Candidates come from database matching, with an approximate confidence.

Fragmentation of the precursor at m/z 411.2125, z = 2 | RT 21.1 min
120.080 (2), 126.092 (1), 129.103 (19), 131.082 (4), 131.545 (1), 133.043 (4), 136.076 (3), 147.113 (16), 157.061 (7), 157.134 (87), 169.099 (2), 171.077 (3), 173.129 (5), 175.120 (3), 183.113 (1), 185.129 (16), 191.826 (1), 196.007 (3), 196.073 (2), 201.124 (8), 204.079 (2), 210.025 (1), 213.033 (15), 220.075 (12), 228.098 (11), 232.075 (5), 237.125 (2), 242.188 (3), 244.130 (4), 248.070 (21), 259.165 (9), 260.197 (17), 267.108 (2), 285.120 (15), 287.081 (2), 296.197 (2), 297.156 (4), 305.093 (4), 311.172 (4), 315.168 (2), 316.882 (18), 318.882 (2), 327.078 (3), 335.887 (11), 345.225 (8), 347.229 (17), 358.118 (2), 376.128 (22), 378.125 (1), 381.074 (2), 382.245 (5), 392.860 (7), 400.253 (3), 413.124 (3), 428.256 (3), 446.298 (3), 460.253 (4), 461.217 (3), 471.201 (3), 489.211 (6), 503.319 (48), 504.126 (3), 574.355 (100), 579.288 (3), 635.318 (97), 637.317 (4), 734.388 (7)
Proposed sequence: SC[Carbamidomethyl]AGVSLK
Match probability: 99%
Modifications: carbamidomethylation on C2
Theoretical neutral mass: 820.4113 Da
Error: -1.0 ppm
Species: Plasmodium falciparum
Residues the ladder does not order: none
Peak assignments: 147.113 -> y(1) | 260.197 -> y(2) | 347.229 -> y(3) | 446.298 -> y(4) | 503.319 -> y(5) | 574.355 -> y(6) | 734.388 -> y(7) | 248.070 -> b(2) | 376.128 -> b(4) | 129.103 -> y(1)-H2O | 242.188 -> y(2)-H2O | 358.118 -> b(4)-H2O | 220.075 -> a(2) | 244.130 -> internal GVS | 315.168 -> internal AGVS | 133.043 -> imm C(cam)

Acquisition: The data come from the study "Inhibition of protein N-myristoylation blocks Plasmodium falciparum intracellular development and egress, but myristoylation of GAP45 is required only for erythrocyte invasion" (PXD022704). The biological material was derived from Plasmodium falciparum 3D7. Sample conditions: strain: 3D7; material: schizont-stage parasites (saponin-lysed infected erythrocytes); treatment: vehicle (DMSO); time: 11 hours labelling, 34 to 45 hours post-invasion; medium: RPMI 1640 with Albumax II; extract: YnMyr-labelled proteins, neutravidin enriched. Protein digestion was performed with trypsin. Instrument = Q Exactive.